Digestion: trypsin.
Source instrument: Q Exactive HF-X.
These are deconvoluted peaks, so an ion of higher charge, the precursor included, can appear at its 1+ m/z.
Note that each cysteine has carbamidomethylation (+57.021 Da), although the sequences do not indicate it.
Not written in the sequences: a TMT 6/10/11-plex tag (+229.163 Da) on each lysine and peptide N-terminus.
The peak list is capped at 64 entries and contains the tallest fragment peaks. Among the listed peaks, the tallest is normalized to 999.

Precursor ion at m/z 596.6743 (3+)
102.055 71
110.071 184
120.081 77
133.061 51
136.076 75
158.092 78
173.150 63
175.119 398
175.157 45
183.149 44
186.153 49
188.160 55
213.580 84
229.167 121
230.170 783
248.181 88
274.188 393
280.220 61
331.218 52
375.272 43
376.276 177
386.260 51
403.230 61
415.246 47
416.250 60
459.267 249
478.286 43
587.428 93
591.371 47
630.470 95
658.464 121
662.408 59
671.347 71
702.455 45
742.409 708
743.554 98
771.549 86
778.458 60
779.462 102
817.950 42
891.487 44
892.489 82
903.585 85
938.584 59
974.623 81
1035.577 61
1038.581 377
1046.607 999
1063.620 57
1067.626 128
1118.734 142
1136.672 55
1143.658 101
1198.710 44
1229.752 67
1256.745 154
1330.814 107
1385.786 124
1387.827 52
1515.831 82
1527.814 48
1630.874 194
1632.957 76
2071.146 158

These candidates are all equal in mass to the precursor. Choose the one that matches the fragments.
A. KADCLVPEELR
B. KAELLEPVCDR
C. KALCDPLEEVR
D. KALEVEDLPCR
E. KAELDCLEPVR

Pick C, KALCDPLEEVR. Tally of matched b and y ions: 5 for A, 3 for B, 11 for C, 4 for D and 4 for E.

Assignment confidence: secure
Fragment annotation: {"y_1+": 175.12, "y_2+": 274.19, "y_3+": 403.23, "y_6+": 742.41, "b_1+": 587.43, "b_2+": 658.46, "b_3+": 771.55, "b_5+": 1046.61, "b_6+": 1143.66, "b_7+": 1256.75, "b_8+": 1385.79, "y_1-NH3+": 158.09, "a_2+": 630.47, "a_3+": 743.55, "immonium E": 102.06, "cleaved tag": 230.17}